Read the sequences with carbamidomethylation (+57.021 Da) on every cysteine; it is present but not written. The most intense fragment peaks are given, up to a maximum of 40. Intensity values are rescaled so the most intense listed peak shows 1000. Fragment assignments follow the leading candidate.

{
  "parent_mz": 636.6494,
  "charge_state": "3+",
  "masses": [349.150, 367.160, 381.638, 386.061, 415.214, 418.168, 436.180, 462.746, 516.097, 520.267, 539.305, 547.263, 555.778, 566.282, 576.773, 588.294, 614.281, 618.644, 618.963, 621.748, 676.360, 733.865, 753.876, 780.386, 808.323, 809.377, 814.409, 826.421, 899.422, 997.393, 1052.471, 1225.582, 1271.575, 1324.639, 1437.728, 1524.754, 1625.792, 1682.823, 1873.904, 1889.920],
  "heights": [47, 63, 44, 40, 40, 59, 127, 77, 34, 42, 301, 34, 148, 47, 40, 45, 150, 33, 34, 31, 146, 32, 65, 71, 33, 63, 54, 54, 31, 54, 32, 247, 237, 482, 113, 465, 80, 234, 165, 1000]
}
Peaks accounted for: 539.305 (y(4)); 676.360 (y(5)); 462.746 (y(7)²⁺); 520.267 (y(8)²⁺); 555.778 (y(9)²⁺); 1225.582 (y(10)); 1324.639 (y(11)); 1437.728 (y(12)); 1524.754 (y(13)); 1625.792 (y(14)); 1682.823 (y(15)); 547.263 (y(9)-NH3²⁺); 753.876 (y(13)-H2O²⁺); 367.160 (b(4)-NH3); 566.282 (b(6)-H2O); 780.386 (b(8)-H2O); 809.377 (b(15)-NH3²⁺)
Plausible peptides: {"QPGTSLVDADTFHHQVR": "99%"}
Modifications: none; Formula: C82H126N26O27; Calculated monoisotopic mass: 1906.9286 Da; Error: -1.2 ppm; Bond coverage: 11 of 16; Protein: Emerin (Emd, O08579); Position in protein: 120-136; Taxon: Mus musculus; Measured neutral mass: 1906.926 Da

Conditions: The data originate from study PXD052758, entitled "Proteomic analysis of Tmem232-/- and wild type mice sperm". The specimen is from Mus musculus. Conditions of this sample: material: sperm from caudal epididymis; time: 8 weeks old; multiplexed genotypes: Tmem232 knockout and wild type. Proteins were digested with trypsin. Recorded on timsTOF Pro. Fragments with a clear isotope pattern were recalculated as singly charged ions.